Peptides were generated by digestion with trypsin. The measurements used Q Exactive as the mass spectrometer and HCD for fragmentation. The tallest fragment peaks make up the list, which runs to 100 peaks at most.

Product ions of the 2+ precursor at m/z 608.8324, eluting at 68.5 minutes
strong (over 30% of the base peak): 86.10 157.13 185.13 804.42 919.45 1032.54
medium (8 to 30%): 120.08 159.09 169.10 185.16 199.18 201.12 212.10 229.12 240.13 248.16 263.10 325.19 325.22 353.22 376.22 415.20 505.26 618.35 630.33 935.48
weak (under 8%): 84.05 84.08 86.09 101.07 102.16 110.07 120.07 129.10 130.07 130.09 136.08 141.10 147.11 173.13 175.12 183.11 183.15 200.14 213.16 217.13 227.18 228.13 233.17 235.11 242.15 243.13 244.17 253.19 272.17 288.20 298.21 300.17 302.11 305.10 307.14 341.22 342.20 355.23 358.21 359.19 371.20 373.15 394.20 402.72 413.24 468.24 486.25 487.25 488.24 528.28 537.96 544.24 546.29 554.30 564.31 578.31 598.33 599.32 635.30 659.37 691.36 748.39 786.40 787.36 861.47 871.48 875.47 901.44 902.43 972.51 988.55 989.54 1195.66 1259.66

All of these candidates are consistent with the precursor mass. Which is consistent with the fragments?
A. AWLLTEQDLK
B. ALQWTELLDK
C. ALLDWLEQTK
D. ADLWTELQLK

C, that is, ALLDWLEQTK. Matched b and y ion counts: 1 for A, 3 for B, 13 for C and 1 for D.

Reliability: 99%
Peak identities:
  84.05 imm E-H2O
  84.08 imm K-NH3
  86.10 imm L/I
  101.07 imm Q
  129.10 y1-H2O+
  130.09 y1-NH3+
  147.11 y1+
  157.13 a2+
  159.09 imm W
  185.13 b2+
  199.18 int. LL-CO
  201.12 int. LD-CO
  227.18 int. LL
  229.12 int. LD
  243.13 int. LE
  248.16 y2+
  272.17 int. WL-CO
  298.21 b3+
  300.17 int. WL
  302.11 int. DW
  342.20 int. LLD
  358.21 y3-H2O+
  359.19 y3-NH3+
  376.22 y3+
  394.20 y6-NH3++
  402.72 y6++
  413.24 b4+
  415.20 int. LDW
  487.25 y4-H2O+
  505.26 y4+
  528.28 int. LLDW
  544.24 int. DWLE
  564.31 y9-H2O++
  599.32 b5+
  618.35 y5+
  804.42 y6+
  901.44 y7-H2O+
  902.43 y7-NH3+
  919.45 y7+
  1032.54 y8+